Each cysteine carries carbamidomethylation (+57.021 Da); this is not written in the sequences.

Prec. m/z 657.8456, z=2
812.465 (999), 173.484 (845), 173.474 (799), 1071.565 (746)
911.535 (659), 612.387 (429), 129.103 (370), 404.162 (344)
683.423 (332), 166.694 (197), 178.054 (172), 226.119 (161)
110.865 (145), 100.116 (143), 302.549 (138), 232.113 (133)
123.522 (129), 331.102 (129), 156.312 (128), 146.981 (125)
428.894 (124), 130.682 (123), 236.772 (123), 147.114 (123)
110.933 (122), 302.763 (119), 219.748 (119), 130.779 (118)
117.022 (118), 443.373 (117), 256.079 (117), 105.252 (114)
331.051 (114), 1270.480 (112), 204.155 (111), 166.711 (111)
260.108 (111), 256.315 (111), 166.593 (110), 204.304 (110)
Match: DKCVEAGLPVAR
How sure: 0.90
Theoretical neutral mass: 1313.6762 Da; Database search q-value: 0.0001; Precursor neutral mass: 1313.677 Da; Order not shown by the fragments: D1-K2, G7-R12
Peak identities:
b2-H2O: 226.119
b3: 404.162
y6: 612.387
y7: 683.423
y8: 812.465
y9: 911.535
y10: 1071.565

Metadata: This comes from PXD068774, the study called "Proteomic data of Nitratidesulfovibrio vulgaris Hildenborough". Sample: Nitratidesulfovibrio vulgaris str. Hildenborough. Conditions of this sample: strain: Hildenborough DSM 644; material: whole cell pellet; treatment: no sulfamethoxazole; dose: 0 µM; medium: hydrogen, acetate, sulfate; time: day 31, late stationary phase; extract: tryptic digest of crude extract. Digestion of the proteins employed trypsin. Mass spectrometer: Orbitrap Fusion. Fragmentation method: HCD.